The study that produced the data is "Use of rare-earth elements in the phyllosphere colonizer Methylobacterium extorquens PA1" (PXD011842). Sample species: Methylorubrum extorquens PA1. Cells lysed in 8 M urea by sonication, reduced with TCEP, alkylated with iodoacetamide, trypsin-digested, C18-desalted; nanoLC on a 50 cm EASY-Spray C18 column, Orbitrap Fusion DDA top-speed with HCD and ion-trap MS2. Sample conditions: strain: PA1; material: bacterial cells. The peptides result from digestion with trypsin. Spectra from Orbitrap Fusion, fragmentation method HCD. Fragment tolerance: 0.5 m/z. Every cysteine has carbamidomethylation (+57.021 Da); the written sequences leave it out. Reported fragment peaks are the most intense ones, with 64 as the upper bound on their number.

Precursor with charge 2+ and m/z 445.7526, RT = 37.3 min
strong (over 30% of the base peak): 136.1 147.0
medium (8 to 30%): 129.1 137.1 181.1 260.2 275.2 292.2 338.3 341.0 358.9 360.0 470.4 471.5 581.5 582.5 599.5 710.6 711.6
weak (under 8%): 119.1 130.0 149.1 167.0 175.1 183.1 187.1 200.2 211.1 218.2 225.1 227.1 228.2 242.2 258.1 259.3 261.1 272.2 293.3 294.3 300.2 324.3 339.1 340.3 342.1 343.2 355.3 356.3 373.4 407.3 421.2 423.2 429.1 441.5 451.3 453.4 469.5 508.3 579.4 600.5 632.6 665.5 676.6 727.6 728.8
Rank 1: YQEPLLK, 0.99
Mods: none; Calculated monoisotopic mass: 889.4909 Da; Bonds covered: 5 of 6; Source protein: Methionine--tRNA ligase (metG, A0AAX3WCV8); Species: Methylorubrum extorquens
Peak labels: 147.0 y1 | 260.2 y2 | 373.4 y3 | 470.4 y4 | 599.5 y5 | 292.2 b2 | 421.2 b3 | 129.1 y1-H2O | 242.2 y2-H2O | 453.4 y4-NH3 | 581.5 y5-H2O | 710.6 y6-NH3 | 275.2 b2-NH3 | 471.5 y4 iso1 | 600.5 y5 iso1 | 711.6 y6-NH3 iso1